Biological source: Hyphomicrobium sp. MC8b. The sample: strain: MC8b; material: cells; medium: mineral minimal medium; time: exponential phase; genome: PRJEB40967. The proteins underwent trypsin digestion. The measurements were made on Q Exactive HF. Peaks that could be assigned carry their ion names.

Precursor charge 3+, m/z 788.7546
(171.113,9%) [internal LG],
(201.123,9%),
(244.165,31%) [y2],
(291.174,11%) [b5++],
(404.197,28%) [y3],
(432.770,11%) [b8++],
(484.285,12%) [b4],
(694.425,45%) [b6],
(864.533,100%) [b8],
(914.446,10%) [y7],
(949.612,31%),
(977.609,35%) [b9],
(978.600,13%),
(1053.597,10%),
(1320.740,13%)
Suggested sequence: RVEVPILGIVENMSYFLC[Carbamidomethyl]PK
Conf.: 90%
Theoretical neutral mass: 2363.2381 Da; Share of listed intensity explained: 80%; Bond coverage: 8 of 19; From protein: Iron-sulfur cluster carrier protein (HYPDE_37508, N0B828); Location: 302-321; Residues the ladder does not order: R1-V4, L7-G8, V10-M13, S14-L17, P19-K20